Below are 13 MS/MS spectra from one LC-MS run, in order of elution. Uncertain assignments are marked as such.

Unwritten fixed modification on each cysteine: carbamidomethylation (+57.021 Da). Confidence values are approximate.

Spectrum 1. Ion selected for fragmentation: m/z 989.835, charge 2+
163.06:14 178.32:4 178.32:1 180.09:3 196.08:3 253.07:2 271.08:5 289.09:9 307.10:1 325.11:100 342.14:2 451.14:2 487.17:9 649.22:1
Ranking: no peptide assigned
Measured neutral mass: 1977.655 Da

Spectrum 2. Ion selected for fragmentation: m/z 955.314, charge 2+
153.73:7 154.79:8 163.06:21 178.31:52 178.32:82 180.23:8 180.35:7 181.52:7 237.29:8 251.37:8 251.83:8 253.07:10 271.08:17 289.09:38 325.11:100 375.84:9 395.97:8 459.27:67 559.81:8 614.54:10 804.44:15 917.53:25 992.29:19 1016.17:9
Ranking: no peptide assigned
Measured neutral mass: 1908.613 Da

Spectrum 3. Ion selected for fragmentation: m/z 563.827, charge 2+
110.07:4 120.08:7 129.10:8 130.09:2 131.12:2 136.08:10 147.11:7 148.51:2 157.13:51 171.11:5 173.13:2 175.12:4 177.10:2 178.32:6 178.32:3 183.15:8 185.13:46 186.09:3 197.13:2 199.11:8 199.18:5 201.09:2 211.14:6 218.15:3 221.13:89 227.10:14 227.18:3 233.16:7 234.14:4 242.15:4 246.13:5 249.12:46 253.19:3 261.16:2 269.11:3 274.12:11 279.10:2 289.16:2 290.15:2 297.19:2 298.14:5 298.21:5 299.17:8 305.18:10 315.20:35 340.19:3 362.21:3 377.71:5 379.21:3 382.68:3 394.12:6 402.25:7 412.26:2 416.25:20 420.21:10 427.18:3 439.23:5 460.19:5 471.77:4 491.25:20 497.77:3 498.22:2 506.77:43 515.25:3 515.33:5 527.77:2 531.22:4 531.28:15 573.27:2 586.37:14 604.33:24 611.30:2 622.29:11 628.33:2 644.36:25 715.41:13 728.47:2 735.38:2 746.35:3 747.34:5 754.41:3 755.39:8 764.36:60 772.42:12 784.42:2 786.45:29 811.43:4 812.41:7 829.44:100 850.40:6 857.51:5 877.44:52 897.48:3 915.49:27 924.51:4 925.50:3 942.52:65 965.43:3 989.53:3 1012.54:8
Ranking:
- ALLGQLDTPAK, probability 0.99
Elemental formula: C50H87N13O16
Intensity explained: 39%
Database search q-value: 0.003
Measured neutral mass: 1125.639 Da
Order not shown by the fragments: A1-L2
Peak labels: y1-H2O at 129.10; y1-NH3 at 130.09; y1 at 147.11; a2 at 157.13; b2 at 185.13; y2 at 218.15; y3-H2O at 297.19; b3 at 298.21; int LGQ at 299.17; y3 at 315.20; y7-H2O++ at 377.71; int LLGQ at 412.26; y4 at 416.25; y9++ at 471.77; y5 at 531.28; y6 at 644.36; y7-H2O at 754.41; y7-NH3 at 755.39; y7 at 772.42; y8-H2O at 811.43; y8-NH3 at 812.41; y8 at 829.44; y9-H2O at 924.51; y9-NH3 at 925.50; y9 at 942.52
Probably co-isolated: LPEAEAIINR/2 at m/z 563.32, with y1 at 175.12; b2 at 211.14; y2 at 289.16; b3 at 340.19; y3 at 402.25; y4 at 515.33; y5 at 586.37; b6 at 611.30; y6 at 715.41; y7 at 786.45; y8 at 915.49; y9 at 1012.54

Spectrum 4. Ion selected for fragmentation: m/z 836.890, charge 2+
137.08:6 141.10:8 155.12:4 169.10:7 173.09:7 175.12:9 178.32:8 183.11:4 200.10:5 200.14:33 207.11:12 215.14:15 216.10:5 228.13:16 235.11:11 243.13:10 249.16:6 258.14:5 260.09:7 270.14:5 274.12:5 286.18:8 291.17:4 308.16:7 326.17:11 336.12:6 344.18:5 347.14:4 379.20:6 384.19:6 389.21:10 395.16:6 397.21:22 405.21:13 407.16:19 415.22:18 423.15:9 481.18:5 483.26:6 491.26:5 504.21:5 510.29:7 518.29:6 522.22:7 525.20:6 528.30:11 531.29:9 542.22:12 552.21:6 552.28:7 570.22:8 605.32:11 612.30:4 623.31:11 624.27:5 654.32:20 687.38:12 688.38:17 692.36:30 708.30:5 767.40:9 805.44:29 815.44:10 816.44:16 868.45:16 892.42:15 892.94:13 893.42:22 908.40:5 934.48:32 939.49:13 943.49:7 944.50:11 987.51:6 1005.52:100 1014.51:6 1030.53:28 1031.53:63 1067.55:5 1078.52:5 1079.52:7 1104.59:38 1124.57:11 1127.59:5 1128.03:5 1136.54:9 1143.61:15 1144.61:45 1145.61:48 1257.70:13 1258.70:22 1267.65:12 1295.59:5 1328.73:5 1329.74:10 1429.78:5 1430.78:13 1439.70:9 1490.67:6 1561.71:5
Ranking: no peptide assigned
Measured neutral mass: 1671.765 Da
Several fragments fit a peptide of similar m/z: FSGDYVAELSSLNGSK/2 at m/z 837.41, with b2 at 235.11; y3 at 291.17; y4 at 405.21; b4 at 407.16; y5 at 518.29; b5 at 570.22; y6 at 605.32; y7 at 692.36; y8 at 805.44; y9 at 934.48; y10 at 1005.52; y11 at 1104.59; y12 at 1267.65; y14 at 1439.70

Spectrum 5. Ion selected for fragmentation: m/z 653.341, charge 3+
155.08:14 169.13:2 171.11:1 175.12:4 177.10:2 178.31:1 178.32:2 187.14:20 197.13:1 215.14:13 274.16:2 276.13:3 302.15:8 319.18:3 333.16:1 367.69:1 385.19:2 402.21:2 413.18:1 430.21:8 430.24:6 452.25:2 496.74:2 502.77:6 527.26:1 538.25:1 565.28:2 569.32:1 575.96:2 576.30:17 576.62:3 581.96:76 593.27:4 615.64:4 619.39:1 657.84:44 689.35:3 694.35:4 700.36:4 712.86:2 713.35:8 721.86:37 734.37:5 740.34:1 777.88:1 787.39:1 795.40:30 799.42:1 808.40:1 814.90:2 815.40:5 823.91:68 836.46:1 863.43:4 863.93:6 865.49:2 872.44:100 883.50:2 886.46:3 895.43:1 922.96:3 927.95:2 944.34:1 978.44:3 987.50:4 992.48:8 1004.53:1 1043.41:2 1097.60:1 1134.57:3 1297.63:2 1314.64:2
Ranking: no peptide assigned
Measured neutral mass: 1957.001 Da
Several fragments fit a peptide of similar m/z: GLLVHVYTVDEPVDFEK/3 at m/z 654.01, with b2 at 171.11; y4 at 538.25; b6 at 619.39; y6 at 734.37; b8 at 883.50; y8 at 978.44; b10 at 1097.60

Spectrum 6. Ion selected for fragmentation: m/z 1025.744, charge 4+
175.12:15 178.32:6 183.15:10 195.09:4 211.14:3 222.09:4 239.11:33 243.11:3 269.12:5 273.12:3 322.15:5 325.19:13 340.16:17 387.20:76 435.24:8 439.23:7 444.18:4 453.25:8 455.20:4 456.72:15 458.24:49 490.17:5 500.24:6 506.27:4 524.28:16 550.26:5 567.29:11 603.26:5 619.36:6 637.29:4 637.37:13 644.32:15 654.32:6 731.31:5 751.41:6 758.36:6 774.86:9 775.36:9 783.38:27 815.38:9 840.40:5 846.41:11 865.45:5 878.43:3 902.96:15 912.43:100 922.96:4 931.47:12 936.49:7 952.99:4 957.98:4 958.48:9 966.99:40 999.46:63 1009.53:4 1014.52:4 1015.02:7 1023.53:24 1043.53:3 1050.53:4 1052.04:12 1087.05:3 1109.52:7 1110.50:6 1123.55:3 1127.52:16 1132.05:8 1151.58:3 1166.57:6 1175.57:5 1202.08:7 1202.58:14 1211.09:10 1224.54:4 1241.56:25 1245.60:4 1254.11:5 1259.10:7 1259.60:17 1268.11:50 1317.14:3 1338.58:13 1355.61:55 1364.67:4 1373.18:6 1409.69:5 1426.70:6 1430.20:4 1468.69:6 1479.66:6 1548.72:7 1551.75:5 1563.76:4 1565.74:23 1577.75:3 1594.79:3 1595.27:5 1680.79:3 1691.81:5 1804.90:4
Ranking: unknown
Measured neutral mass: 4098.947 Da

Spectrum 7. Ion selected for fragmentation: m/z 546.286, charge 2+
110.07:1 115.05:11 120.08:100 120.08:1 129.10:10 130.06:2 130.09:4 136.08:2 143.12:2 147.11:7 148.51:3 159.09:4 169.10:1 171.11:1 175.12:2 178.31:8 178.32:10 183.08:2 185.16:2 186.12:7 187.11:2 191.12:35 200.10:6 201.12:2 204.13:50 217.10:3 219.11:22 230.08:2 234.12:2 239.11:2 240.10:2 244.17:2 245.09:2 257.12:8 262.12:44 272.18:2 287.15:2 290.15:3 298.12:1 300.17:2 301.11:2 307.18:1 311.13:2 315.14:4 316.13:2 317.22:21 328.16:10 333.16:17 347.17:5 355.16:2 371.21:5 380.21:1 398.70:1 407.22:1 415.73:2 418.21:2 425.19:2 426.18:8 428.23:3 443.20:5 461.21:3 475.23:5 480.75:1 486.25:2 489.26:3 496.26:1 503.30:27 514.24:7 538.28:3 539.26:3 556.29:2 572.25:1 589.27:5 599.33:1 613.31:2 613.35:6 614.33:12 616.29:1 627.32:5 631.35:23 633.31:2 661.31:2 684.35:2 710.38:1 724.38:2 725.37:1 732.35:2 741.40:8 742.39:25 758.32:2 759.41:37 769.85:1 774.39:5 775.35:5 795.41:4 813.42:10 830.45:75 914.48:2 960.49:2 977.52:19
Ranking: none found
Measured neutral mass: 1090.557 Da

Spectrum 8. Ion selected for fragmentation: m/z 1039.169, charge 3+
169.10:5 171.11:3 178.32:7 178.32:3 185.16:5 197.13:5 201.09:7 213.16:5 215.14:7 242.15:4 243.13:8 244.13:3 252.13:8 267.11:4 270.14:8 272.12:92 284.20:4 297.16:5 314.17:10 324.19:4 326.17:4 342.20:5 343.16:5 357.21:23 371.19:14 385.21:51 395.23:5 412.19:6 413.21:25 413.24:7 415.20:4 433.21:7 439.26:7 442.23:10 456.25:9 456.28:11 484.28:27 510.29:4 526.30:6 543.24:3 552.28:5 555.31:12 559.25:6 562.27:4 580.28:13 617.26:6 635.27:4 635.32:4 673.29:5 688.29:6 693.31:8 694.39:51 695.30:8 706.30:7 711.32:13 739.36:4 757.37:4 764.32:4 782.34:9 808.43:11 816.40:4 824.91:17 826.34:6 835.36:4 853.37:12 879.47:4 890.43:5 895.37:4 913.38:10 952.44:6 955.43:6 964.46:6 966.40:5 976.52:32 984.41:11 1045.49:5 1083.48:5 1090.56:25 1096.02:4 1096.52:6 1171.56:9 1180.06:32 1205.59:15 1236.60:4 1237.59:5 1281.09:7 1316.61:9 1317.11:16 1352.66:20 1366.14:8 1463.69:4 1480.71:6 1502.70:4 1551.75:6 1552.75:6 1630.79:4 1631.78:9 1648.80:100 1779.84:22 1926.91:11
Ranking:
- AAEIVASDPATYFMPAQFDNPANPAIHEK, probability 0.99
Elemental formula: C140H207N35O44S
Intensity explained: 78%
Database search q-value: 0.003
Measured neutral mass: 3114.485 Da
Order not shown by the fragments: A1-E3, S7-D8, P9-A10, P24-A25, H27-K29
Peak labels: int PA at 169.10; int VA at 171.11; int IV-CO at 185.16; int AE at 201.09; int IV at 213.16; int EI-CO at 215.14; int EI at 243.13; a3 at 244.13; int PAT-H2O at 252.13; int HE at 267.11; int PAT at 270.14; b3 at 272.12; int IVA at 284.20; int PAQ at 297.16; int AEI at 314.17; int EIV-H2O at 324.19; int EIV at 342.20; a4 at 357.21; b4 at 385.21; int TYF at 412.19; y3 at 413.21; int AEIV at 413.24; int PATY at 433.21; a5 at 456.28; b5 at 484.28; y4 at 526.30; b6 at 555.31; int PAQFD at 559.25; int PATYF at 580.28; int PAQFDN at 673.29; y6 at 694.39; int PATYFM at 711.32; b8-H2O at 739.36; b8 at 757.37; y7 at 808.43; y15-NH3++ at 816.40; y15++ at 824.91; y8 at 879.47; y16++ at 890.43; y9 at 976.52; y18++ at 1045.49; y10 at 1090.56; y19++ at 1096.02; y19++ isotope at 1096.52; b12-H2O at 1171.56; y21++ at 1180.06; y11 at 1205.59; y23++ at 1281.09; y24++ at 1316.61; y24++ isotope at 1317.11; y12 at 1352.66; y25++ at 1366.14; y13-NH3 at 1463.69; y13 at 1480.71; y14 at 1551.75; y14 isotope at 1552.75; y15-H2O at 1630.79; y15-NH3 at 1631.78; y15 at 1648.80; y16 at 1779.84; y17 at 1926.91

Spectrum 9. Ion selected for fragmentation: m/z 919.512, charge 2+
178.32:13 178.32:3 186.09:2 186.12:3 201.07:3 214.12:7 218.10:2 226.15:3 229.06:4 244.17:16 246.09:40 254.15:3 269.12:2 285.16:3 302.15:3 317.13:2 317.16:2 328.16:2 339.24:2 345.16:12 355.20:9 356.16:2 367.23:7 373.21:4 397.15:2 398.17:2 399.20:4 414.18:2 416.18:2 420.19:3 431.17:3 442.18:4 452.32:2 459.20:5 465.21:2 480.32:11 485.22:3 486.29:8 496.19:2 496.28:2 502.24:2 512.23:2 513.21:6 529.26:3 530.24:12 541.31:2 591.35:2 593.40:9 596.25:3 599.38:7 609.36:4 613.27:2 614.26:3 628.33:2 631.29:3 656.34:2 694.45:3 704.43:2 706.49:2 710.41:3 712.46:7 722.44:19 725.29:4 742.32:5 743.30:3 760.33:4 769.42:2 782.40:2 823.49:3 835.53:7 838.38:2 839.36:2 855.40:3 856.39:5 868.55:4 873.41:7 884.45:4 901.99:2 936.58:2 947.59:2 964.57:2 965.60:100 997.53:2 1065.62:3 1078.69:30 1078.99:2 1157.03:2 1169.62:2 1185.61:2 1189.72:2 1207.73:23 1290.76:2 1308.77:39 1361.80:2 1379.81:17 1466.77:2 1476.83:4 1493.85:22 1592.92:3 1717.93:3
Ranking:
- NVVQTCLPDVLILEPK, probability 0.60
Measured neutral mass: 1837.009 Da
Peak labels: a2 at 186.12; b2 at 214.12; y2-H2O at 226.15; y2 at 244.17; y3-H2O at 355.20; y3 at 373.21; y4 at 486.29; y5 at 599.38; y6-H2O at 694.45; y6 at 712.46

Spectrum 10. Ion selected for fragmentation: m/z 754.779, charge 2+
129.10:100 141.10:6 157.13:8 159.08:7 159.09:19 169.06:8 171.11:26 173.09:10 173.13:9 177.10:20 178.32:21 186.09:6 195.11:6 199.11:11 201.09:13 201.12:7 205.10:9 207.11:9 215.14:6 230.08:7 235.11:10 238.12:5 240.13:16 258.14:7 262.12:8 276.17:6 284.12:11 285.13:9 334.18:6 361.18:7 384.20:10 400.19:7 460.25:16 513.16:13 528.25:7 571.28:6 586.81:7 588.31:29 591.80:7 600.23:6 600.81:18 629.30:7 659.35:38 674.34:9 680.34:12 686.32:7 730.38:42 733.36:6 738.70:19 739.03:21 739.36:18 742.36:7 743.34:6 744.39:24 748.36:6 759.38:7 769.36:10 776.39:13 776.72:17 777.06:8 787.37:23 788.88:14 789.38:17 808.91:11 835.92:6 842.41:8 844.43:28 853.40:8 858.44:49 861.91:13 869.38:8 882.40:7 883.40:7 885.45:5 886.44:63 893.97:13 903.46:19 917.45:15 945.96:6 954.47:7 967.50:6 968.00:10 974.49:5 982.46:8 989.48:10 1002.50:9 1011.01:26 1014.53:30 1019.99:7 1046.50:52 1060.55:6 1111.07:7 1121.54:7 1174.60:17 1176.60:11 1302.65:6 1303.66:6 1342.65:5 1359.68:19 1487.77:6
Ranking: unidentified
Measured neutral mass: 1507.543 Da

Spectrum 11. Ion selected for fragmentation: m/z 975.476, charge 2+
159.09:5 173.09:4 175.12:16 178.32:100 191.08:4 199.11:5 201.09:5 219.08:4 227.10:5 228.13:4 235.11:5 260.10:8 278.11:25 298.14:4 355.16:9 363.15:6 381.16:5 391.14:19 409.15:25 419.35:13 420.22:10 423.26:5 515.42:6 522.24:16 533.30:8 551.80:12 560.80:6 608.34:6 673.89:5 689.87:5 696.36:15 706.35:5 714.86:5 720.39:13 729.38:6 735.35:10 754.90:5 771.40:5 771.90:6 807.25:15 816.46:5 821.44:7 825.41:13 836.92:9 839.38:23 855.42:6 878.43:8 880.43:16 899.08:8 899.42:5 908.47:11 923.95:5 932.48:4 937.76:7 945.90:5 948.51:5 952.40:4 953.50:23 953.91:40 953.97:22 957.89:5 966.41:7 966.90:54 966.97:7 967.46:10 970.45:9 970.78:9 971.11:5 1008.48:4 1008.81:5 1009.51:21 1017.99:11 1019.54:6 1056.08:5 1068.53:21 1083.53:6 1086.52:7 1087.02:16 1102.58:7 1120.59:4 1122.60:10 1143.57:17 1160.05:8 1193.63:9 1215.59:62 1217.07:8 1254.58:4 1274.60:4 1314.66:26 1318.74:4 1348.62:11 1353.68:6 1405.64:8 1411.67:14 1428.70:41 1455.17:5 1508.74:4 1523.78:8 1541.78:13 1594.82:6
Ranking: none found
Measured neutral mass: 1948.937 Da
Several fragments fit a peptide of similar m/z: LAESHTPLVATLLAEDAALTSTPEAYLK/3 at m/z 975.86, with y3 at 423.26; y6 at 720.39; y7 at 821.44; y8 at 908.47; b9 at 948.51; b11 at 1120.59; y14 at 1508.74

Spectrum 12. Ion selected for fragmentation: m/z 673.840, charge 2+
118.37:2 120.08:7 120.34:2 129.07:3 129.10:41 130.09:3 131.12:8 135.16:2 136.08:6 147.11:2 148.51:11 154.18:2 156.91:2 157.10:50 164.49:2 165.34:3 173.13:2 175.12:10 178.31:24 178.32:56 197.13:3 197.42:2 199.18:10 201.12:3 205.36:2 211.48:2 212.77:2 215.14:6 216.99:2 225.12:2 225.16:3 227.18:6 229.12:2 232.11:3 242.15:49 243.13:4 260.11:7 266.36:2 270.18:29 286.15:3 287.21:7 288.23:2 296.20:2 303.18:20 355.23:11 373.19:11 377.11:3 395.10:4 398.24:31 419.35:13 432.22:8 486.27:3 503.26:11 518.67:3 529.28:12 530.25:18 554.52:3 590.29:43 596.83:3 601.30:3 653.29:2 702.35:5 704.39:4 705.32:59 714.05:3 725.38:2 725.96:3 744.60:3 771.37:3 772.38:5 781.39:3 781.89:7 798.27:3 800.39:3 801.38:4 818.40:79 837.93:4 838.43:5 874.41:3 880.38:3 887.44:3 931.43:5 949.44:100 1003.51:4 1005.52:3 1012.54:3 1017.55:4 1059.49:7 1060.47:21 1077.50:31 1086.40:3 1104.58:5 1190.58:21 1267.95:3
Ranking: no peptide assigned
Measured neutral mass: 1345.665 Da

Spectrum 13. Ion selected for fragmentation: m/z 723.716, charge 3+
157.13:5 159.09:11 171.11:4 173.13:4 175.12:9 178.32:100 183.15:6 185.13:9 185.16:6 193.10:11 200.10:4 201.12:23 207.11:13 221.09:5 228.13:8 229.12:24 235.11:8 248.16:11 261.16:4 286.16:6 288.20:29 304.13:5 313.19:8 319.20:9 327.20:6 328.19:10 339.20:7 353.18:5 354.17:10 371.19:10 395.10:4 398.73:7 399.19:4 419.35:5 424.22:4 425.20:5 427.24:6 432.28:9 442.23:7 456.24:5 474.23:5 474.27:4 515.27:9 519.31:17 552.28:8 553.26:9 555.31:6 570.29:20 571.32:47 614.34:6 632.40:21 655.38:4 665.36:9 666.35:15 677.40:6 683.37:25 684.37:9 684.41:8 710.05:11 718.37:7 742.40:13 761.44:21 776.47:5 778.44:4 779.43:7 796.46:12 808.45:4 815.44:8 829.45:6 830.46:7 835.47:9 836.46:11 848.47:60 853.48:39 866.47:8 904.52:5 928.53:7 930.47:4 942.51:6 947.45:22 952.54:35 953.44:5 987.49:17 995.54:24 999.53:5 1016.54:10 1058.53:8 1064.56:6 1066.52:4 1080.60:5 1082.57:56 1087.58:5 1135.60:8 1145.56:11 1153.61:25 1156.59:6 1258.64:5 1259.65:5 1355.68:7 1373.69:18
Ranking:
- QELAQLLGYASFSELSLATK, probability 0.90
Elemental formula: C98H157N23O32
Intensity explained: 52%
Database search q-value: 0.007
Measured neutral mass: 2168.126 Da
Order not shown by the fragments: Q1-L3, T19-K20
Peak labels: int LA-CO at 157.13; int LG at 171.11; int LS-CO at 173.13; int LA at 185.13; int GY-CO at 193.10; int AQ at 200.10; int LS at 201.12; int YA-CO at 207.11; int GY at 221.09; int YA at 235.11; y2 at 248.16; int LAQ at 313.19; y3 at 319.20; b3-H2O at 353.18; b3-NH3 at 354.17; b3 at 371.19; b4-H2O at 424.22; b4-NH3 at 425.20; y4 at 432.28; b4 at 442.23; y5 at 519.31; b5-H2O at 552.28; b5-NH3 at 553.26; b5 at 570.29; y6 at 632.40; a6 at 655.38; b6-H2O at 665.36; b6-NH3 at 666.35; b6 at 683.37; y7 at 761.44; b7-H2O at 778.44; b7-NH3 at 779.43; b7 at 796.46; y8-H2O at 830.46; b8-H2O at 835.47; y8 at 848.47; b8 at 853.48; y9 at 995.54; b9 at 1016.54; y10-H2O at 1064.56; y10 at 1082.57; b10 at 1087.58; y11-H2O at 1135.60; y11 at 1153.61; b11-H2O at 1156.59; y13-H2O at 1355.68; y13 at 1373.69

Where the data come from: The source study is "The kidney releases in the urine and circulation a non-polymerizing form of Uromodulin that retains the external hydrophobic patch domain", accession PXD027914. Sample conditions: organism: Homo sapiens; method: Orbitrap Fusion Lumos, trypsin digest, EThcD. Protease for the digest: trypsin. MS/MS fragmentation: HCD.